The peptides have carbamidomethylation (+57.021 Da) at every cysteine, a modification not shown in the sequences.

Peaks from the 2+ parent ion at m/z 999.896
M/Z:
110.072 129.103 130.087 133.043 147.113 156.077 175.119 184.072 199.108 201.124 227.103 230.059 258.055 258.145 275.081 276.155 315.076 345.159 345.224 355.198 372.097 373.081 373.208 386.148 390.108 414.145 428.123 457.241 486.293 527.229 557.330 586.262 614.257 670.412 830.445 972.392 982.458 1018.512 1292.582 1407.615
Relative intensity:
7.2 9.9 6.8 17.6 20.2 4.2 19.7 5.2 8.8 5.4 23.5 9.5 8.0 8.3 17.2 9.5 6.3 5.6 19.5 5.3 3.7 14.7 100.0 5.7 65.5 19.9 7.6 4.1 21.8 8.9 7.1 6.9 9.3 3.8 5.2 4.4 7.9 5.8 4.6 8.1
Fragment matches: y3 373.208, b3 390.108, int(PE) 227.103, y4 486.293, y1 147.113, a1 133.043, b2 275.081, b3-17 373.081, y1-18 129.103, y2 276.155, int(PE-28) 199.108, y2-18 258.145, y12 1407.615, b2-17 258.055, y5 557.330, y1-17 130.087, y9 1018.512, int(CLA) 345.159, y3-18 355.198, y7 830.445, y11 1292.582, y6 670.412, b3-18 372.097
ID: CNDMADNCGMCLALPEK
Assignment confidence: almost certain
Modifications: only the fixed ones
Theoretical neutral mass: 1997.7774 Da
Share of listed intensity explained: 72%
Bond coverage: 12 of 16
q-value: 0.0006
Neutral mass: 1997.777 Da
Residues whose order the peaks leave open: C1-N2, M4-A5, N7-C8, G9-M10

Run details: The study covers Spodoptera frugiperda and Trichoplusia ni. Conditions of this sample: strain: Sf21; material: cells; extract: tryptic peptides, high pH reversed-phase prefractionated; method: MaxQuant Andromeda peak list, HCD FTMS. Enzyme used for proteolysis: trypsin. Processing: isotope clusters collapsed and converted to charge 1; other peaks left as measured.